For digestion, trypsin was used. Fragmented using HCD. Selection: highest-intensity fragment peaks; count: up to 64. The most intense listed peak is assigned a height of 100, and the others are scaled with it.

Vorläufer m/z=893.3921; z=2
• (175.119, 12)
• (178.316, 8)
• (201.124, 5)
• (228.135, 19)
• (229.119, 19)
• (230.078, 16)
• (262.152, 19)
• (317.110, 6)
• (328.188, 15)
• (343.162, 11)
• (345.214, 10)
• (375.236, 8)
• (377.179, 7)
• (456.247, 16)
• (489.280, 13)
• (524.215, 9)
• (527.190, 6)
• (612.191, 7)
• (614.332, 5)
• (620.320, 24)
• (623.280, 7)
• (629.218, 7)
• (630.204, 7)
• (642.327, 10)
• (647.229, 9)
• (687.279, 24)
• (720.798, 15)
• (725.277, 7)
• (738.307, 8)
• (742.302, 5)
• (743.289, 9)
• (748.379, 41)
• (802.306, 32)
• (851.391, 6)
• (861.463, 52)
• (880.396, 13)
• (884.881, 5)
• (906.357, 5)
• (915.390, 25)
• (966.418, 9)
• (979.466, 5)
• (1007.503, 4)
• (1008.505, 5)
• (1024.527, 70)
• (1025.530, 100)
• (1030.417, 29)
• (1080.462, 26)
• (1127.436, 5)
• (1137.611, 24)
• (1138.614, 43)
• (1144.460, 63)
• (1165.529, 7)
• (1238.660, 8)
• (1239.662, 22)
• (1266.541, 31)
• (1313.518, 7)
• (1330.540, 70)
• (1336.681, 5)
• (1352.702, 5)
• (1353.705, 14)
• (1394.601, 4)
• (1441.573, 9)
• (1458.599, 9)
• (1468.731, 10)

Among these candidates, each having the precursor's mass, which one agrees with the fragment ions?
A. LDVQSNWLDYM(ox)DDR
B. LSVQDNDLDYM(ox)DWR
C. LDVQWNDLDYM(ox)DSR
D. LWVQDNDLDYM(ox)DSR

LDVQWNDLDYM(ox)DSR, candidate C.

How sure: 99%
Marked peaks:
y1 +R 175.119
y2 +S 262.152
y3 +D 377.179
y4 +M(ox) 524.215
y5 +Y 687.279
y6 +D 802.306
y7 +L 915.390
y8 +D 1030.417
y9 +N 1144.460
y10 +W 1330.540
y11 +Q 1458.599
b2 +LD 229.119
b3 +V 328.188
b4 +Q 456.247
b5 +W 642.327
y5-CH4SO 623.280
y6-CH4SO 738.307
y7-CH4SO 851.391
y8-CH4SO 966.418
y9-CH4SO 1080.462
y9-NH3 1127.436
y10-CH4SO 1266.541
y10-NH3 1313.518
y11-CH4SO 1394.601
y11-NH3 1441.573
y11-H2O 2+ 720.798
a2 201.124
a5 614.332
precursor-NH3 2+ 884.881
int(DVQ) 343.162